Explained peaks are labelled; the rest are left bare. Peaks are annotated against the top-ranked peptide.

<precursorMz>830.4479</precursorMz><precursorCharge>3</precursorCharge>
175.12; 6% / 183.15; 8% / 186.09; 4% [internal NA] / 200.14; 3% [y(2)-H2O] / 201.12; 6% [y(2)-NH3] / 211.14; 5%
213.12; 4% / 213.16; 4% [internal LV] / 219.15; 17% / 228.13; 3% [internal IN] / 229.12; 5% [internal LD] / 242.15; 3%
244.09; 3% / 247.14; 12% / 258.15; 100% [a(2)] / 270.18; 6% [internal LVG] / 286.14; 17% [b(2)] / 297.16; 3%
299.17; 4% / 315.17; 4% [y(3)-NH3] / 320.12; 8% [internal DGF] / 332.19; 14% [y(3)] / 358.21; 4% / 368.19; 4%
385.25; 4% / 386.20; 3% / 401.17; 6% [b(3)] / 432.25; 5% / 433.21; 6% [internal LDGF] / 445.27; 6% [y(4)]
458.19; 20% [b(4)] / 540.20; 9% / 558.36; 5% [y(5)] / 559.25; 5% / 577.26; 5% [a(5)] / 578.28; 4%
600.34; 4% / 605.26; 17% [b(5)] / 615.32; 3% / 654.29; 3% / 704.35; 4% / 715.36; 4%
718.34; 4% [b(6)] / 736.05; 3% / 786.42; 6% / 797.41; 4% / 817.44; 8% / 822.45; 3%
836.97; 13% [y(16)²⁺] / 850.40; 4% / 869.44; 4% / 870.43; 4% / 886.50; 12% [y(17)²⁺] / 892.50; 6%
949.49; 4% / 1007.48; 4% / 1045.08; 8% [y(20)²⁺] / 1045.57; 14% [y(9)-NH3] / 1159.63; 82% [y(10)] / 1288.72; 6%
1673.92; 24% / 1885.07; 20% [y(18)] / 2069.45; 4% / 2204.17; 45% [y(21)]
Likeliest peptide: [Carbamidomethyl]-DLDGFLVGGASLKPEFIDIINAK
Posterior probability: 0.35

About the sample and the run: Organism of origin: Danio rerio. Sample conditions: material: regenerating mandible tissue. The enzyme used for digestion was trypsin. Instrument | Q Exactive HF. Processing: isotope clusters collapsed and converted to charge 1; other peaks left as measured.